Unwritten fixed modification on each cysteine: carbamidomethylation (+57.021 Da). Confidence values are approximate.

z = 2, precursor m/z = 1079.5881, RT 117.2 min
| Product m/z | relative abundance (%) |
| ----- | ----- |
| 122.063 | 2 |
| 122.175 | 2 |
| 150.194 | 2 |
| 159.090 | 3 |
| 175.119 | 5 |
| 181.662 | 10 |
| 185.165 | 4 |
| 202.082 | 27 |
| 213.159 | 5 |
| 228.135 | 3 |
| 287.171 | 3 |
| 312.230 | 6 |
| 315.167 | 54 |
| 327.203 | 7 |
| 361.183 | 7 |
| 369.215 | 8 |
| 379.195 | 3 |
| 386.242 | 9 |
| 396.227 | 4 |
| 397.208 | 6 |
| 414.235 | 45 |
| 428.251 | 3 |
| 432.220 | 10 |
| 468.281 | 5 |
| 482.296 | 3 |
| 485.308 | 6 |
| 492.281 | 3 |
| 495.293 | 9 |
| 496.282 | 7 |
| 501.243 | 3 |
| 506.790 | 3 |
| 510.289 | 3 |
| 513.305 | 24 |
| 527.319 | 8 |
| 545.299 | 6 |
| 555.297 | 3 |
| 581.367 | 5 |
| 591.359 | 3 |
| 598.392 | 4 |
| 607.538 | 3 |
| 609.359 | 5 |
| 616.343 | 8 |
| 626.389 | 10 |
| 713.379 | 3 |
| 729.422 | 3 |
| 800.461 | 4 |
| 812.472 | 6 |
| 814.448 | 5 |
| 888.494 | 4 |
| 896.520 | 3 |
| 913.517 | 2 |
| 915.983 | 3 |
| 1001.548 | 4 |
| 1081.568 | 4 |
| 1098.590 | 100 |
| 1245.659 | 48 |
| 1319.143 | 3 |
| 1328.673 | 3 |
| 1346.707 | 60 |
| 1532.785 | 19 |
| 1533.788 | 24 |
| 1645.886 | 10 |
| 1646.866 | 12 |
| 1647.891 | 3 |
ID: SNLVVLWTFPNSALAIAGER - 99%
PTMs: none | Molecular formula: C99H156N26O28 | Share of listed intensity explained: 83% | Backbone bonds with an ion: 16 of 19 | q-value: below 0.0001 | Organism: Mycobacterium tuberculosis | Measured neutral mass: 2157.162 Da | Residues the ladder does not order: S1-N2, N11-S12, G18-E19
Peaks accounted for:
ion	m/z
W immonium	159.09
y1	175.12
internal-LV-CO	185.17
b2	202.08
internal-LV	213.16
internal-NL	228.14
a3	287.17
internal-LVV	312.23
b3	315.17
internal-NLV	327.20
y3	361.18
a4	386.24
b4-H2O	396.23
b4-NH3	397.21
b4	414.24
y4	432.22
a5	485.31
b5-H2O	495.29
b5-NH3	496.28
b5	513.31
y5	545.30
a6	598.39
b6-NH3	609.36
y6	616.34
b6	626.39
y7	729.42
y8	800.46
b7	812.47
b8	913.52
y10	1001.55
y11-NH3	1081.57
y11	1098.59
y12	1245.66
y13	1346.71
y14	1532.79
y14 isotope	1533.79
y15	1645.89

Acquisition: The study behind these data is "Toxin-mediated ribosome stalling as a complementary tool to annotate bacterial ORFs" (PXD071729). This sample is of Mycobacterium tuberculosis H37Rv origin. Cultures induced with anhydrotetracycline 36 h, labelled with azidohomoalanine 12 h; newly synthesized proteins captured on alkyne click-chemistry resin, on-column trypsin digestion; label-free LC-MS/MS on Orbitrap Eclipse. Digestion protease: trypsin. Data acquired on Orbitrap Eclipse.